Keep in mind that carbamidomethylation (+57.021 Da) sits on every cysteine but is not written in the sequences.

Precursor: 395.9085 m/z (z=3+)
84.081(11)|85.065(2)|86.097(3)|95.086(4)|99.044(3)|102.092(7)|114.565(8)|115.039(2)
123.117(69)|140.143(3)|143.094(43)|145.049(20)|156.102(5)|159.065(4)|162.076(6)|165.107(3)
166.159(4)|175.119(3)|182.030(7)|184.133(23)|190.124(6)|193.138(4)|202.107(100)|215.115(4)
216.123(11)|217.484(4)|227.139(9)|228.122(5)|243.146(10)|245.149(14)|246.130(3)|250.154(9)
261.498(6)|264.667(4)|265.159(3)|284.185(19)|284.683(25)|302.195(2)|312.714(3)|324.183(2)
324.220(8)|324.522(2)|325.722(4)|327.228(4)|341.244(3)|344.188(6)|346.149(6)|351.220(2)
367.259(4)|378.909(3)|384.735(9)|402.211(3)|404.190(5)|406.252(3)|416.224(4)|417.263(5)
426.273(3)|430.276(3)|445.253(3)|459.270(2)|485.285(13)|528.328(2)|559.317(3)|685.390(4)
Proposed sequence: FRLPLEAALR
Chance of being right: 90%
Runners-up: none
Mods: none | Mass error: +0.6 ppm | Share of listed intensity explained: 3% | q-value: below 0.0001 | From protein: Epiplakin (Eppk1, Q8R0W0) | Measured neutral mass: 1184.704 Da | Stretches of unproven order: F1-L3, P4-L5, A7-L9
Fragment matches: 175.119 (y1+); 430.276 (y4+); 559.317 (y5+); 417.263 (b3+); 86.097 (immonium L/I)

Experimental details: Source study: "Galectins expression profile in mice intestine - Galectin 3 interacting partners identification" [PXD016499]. The sample was taken from Mus musculus. Sample conditions: strain: C57BL/6; material: jejunum enterocytes. The peptides result from digestion with trypsin. The fragments were produced by HCD.